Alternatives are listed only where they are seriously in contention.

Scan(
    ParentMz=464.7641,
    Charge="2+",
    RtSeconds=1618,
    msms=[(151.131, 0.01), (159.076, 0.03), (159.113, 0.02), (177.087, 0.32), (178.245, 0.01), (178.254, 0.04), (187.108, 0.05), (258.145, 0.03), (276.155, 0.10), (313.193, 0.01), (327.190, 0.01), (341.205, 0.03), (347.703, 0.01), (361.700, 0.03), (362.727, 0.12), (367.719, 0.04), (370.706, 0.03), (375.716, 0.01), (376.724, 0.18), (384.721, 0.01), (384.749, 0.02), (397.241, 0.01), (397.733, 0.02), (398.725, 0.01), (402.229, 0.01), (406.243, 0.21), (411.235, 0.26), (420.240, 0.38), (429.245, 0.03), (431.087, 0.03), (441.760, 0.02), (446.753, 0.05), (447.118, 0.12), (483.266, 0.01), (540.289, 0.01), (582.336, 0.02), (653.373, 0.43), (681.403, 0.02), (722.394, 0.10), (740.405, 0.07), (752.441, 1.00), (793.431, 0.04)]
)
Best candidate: APRGTGIVSA
Assignment confidence: confident
Modified residues: none; Error: -0.1 ppm; Intensity explained: 74%; Taxon: Homo sapiens; Neutral mass: 927.514 Da
Fragment matches:
* 177.087 = y2
* 276.155 = y3
* 429.245 = y9++
* 483.266 = b5
* 540.289 = b6
* 653.373 = b7
* 327.190 = b7++
* 752.441 = b8
* 376.724 = b8++
* 420.240 = b9++
* 159.076 = y2-H2O
* 258.145 = y3-H2O
* 367.719 = b8-H2O++
* 411.235 = b9-H2O++
* 159.113 = VS-CO internal
* 187.108 = VS internal
* 582.336 = PRGTGI internal

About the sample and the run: Source organism: Homo sapiens. The sample: strain: JY cell line. No protease digestion was performed before the peptides were measured. Peptide fragmentation: CID.